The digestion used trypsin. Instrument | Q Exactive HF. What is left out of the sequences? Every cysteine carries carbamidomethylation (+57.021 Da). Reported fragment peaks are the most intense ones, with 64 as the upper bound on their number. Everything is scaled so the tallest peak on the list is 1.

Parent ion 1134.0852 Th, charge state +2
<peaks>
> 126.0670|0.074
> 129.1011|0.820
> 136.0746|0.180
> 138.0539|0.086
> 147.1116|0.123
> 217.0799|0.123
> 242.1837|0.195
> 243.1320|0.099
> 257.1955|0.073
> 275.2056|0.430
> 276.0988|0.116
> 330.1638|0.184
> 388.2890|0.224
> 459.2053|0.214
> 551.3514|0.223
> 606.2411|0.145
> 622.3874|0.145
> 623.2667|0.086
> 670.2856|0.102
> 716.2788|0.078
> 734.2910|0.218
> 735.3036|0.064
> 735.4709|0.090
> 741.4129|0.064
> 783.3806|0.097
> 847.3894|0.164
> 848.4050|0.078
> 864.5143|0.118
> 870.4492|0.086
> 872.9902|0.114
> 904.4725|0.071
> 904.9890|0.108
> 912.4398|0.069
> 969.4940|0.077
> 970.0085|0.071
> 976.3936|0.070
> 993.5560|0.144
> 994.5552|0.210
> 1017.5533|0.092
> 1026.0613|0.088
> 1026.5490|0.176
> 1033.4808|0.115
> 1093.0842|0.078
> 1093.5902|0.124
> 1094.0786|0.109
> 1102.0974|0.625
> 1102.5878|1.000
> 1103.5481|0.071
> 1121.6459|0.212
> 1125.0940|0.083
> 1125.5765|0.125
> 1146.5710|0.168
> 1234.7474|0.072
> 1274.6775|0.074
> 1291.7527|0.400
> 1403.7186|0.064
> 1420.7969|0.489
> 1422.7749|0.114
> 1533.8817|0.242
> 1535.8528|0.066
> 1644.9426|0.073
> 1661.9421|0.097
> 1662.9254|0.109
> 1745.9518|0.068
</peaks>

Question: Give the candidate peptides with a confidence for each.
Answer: TDLEM(+15.99)QIEGLKEELAYLKK
Chance of being right: 90%
Other candidates: none in contention

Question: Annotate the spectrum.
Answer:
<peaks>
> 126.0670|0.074 [unassigned]
> 129.1011|0.820 [y1-H2O]
> 136.0746|0.180 [imm. Y]
> 138.0539|0.086 [unassigned]
> 147.1116|0.123 [y1]
> 217.0799|0.123 [b2]
> 242.1837|0.195 [int LK]
> 243.1320|0.099 [int LE]
> 257.1955|0.073 [y2-H2O]
> 275.2056|0.430 [y2]
> 276.0988|0.116 [int M(+15.99)Q]
> 330.1638|0.184 [b3]
> 388.2890|0.224 [y3]
> 459.2053|0.214 [b4]
> 551.3514|0.223 [y4]
> 606.2411|0.145 [b5]
> 622.3874|0.145 [y5]
> 623.2667|0.086 [unassigned]
> 670.2856|0.102 [unassigned]
> 716.2788|0.078 [unassigned]
> 734.2910|0.218 [b6]
> 735.3036|0.064 [unassigned]
> 735.4709|0.090 [y6]
> 741.4129|0.064 [unassigned]
> 783.3806|0.097 [b7-CH4SO]
> 847.3894|0.164 [unassigned]
> 848.4050|0.078 [unassigned]
> 864.5143|0.118 [y7]
> 870.4492|0.086 [unassigned]
> 872.9902|0.114 [y15-CH4SO++]
> 904.4725|0.071 [unassigned]
> 904.9890|0.108 [y15++]
> 912.4398|0.069 [unassigned]
> 969.4940|0.077 [unassigned]
> 970.0085|0.071 [unassigned]
> 976.3936|0.070 [unassigned]
> 993.5560|0.144 [y8]
> 994.5552|0.210 [unassigned]
> 1017.5533|0.092 [unassigned]
> 1026.0613|0.088 [unassigned]
> 1026.5490|0.176 [unassigned]
> 1033.4808|0.115 [unassigned]
> 1093.0842|0.078 [unassigned]
> 1093.5902|0.124 [unassigned]
> 1094.0786|0.109 [unassigned]
> 1102.0974|0.625 [unassigned]
> 1102.5878|1.000 [unassigned]
> 1103.5481|0.071 [unassigned]
> 1121.6459|0.212 [y9]
> 1125.0940|0.083 [unassigned]
> 1125.5765|0.125 [parent-NH3++]
> 1146.5710|0.168 [unassigned]
> 1234.7474|0.072 [unassigned]
> 1274.6775|0.074 [unassigned]
> 1291.7527|0.400 [y11]
> 1403.7186|0.064 [unassigned]
> 1420.7969|0.489 [y12]
> 1422.7749|0.114 [unassigned]
> 1533.8817|0.242 [y13]
> 1535.8528|0.066 [unassigned]
> 1644.9426|0.073 [unassigned]
> 1661.9421|0.097 [y14]
> 1662.9254|0.109 [unassigned]
> 1745.9518|0.068 [unassigned]
</peaks>

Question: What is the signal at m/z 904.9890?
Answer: Identity of m/z 904.9890: y15++ - the last 15 residues (MQIEGLKEELAYLKK), charge 2+.

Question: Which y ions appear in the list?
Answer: y1, y2, y3, y4, y5, y6, y7, y8, y9, y11, y12, y13, y14 and y15.